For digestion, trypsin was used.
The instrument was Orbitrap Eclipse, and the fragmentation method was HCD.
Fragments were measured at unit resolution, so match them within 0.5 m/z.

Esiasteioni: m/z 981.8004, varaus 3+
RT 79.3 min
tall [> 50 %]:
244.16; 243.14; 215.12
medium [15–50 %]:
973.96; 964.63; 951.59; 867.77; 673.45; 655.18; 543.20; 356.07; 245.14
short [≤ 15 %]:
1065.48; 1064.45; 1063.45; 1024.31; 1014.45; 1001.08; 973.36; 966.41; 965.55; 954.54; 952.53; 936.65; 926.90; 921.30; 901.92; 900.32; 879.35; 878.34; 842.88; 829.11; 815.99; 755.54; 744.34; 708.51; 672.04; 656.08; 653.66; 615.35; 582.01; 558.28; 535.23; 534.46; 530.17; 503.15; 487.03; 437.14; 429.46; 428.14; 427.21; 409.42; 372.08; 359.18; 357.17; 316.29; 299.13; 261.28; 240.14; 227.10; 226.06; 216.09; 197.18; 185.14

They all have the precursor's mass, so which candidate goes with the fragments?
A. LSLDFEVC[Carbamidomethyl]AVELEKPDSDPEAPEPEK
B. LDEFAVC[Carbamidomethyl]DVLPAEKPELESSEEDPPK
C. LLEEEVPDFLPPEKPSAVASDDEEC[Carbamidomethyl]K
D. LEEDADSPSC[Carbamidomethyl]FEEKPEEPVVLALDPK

D fits best. Matches among the b and y ions: 5 for A, 2 for B, 4 for C and 14 for D.

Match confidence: 0.99
Explained peaks: 215.12 is a2, 243.14 is b2, 244.16 is y2, 359.18 is y3, 372.08 is b3, 543.20 is y5, 558.28 is b5, 655.18 is b6-18, 673.45 is b6, 755.54 is y7 or b13(2+), 867.77 is b15(2+), 951.59 is y9, 952.53 is y9 iso1